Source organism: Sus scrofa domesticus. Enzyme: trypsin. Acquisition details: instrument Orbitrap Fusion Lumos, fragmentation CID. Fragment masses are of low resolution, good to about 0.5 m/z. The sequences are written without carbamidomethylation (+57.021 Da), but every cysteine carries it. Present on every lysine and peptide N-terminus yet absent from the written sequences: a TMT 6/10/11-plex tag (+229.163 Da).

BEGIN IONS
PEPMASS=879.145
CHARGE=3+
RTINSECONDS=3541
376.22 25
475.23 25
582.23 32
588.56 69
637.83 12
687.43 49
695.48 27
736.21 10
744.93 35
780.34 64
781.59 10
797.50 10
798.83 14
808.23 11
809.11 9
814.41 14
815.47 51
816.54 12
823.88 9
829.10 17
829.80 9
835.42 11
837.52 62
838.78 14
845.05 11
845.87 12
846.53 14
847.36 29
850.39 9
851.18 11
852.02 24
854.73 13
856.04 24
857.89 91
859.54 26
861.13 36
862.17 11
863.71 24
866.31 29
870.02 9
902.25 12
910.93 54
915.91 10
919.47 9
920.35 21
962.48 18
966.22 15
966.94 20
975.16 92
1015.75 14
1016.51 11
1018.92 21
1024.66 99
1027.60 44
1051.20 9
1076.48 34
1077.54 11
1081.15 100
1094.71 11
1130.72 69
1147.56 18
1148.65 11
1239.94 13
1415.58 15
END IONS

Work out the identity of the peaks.
y1 376.22; y2 475.23; y4 687.43; y5 815.47; y6 962.48; y7 1076.48; y8 1147.56; y17++ 1027.60; b3 582.23; b7 920.35; b10++ 637.83; b11++ 695.48; b12++ 744.93; b13++ 780.34; b14++ 837.52; b15++ 910.93; b16++ 975.16; b17++ 1024.66; b18++ 1081.15; b19++ 1130.72; y5-H2O 797.50; y5 iso1 816.54; y7 iso1 1077.54; y8 iso1 1148.65

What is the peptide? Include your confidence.
SHQPGPSPQEDVANFQVLVK
Conf.: firm

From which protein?
Solute carrier family 15 member 3 (SLC15A3, A0A480MV35), residues 295 to 314.

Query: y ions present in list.
y1, y2, y4, y5, y6, y7, y8 and y17.

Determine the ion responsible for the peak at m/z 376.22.
m/z 376.22 is identified as y1, representing the last residue (K), charge 1+.

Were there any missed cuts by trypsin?
Count: 0.